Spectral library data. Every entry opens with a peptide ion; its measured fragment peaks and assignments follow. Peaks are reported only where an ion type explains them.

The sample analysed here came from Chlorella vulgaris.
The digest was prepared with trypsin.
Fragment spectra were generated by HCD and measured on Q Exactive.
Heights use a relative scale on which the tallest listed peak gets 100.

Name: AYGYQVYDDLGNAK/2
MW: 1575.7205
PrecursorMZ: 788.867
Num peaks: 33
101.071 19 imm Q
129.102 15 y1-18
130.086 6 y1-17
136.076 100 imm Y
147.113 10 y1
193.097 22 int. YG-28
200.139 8 y2-18
201.123 2 y2-17
207.113 51 a2
218.150 9 y2
221.092 11 int. YG
228.134 3 int. QV
229.117 2 int. DL
235.108 30 b2
279.097 2 int. YD
286.138 11 int. DLG
292.129 43 b3
315.164 2 y3-17
332.192 7 y3
349.150 14 int. GYQ
372.187 3 y4-17
384.154 3 int. YGY
389.214 18 y4
394.123 8 int. YDD
448.215 5 y8^2
502.300 15 y5
512.210 3 int. YGYQ
617.325 12 y6
732.354 14 y7
895.416 40 y8
994.482 26 y9
1105.522 11 y10-17
1122.545 9 y10
Match confidence: very strong

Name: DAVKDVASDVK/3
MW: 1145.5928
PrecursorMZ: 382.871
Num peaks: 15
129.102 100 y1-18
130.086 27 y1-17
147.113 49 y1
159.076 48 a2
187.071 21 b2
228.170 9 y2-18
246.181 59 y2
274.102 7 int. ASD
286.139 8 b3
361.208 6 y3
448.240 25 y4
519.276 16 y5
529.260 19 b5
628.328 11 b6
733.368 12 y7
Match confidence: very strong

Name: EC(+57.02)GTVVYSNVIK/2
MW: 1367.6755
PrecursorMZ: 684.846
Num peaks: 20
102.055 48 a1
129.102 100 y1-18
130.086 29 y1-17
136.076 34 imm Y
147.113 50 y1
260.196 23 y2
272.070 65 b2-18
290.081 26 b2
301.149 20 int. SNV
329.091 22 b3-18
365.148 17 int. YSN
430.139 49 b4-18
464.215 37 int. VYSN
529.210 17 b5-18
542.333 25 y5-18
560.341 39 y5
723.403 82 y6
822.474 77 y7
921.540 39 y8
1079.612 45 y10
Match confidence: very strong

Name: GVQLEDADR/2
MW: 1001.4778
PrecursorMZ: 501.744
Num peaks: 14
101.071 34 imm Q
102.055 12 imm E
129.102 100 a2
157.097 15 b2
158.092 12 y1-17
175.119 41 y1
285.155 11 b3
361.182 17 y3
414.695 13 y7-18^2
476.208 15 y4
605.253 19 y5
718.336 20 y6
829.370 8 y7-17
846.391 9 y7
Match confidence: very strong

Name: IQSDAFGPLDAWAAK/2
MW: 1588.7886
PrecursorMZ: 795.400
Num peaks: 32
101.071 29 imm Q
120.081 72 imm F
129.102 37 y1-18
130.086 16 y1-17
147.113 37 y1
159.077 18 int. DA-28
159.092 19 imm W
187.072 13 int. DA
203.065 11 int. SD
216.098 28 int. QS
218.150 28 y2
225.123 57 b2-17
242.149 100 b2
268.165 10 int. GPL
274.102 28 int. SDA
289.187 27 y3
326.172 21 int. PLD
331.126 16 int. QSD
383.194 22 int. GPLD
402.164 15 int. QSDA
421.172 12 int. SDAF
475.266 39 y4
546.305 48 y5
661.332 20 y6
662.315 12 b6
729.855 16 y14-18^2
871.466 52 y8
928.488 97 y9
1075.553 46 y10
1146.583 26 y11
1261.620 23 y12
1348.651 77 y13
Match confidence: very strong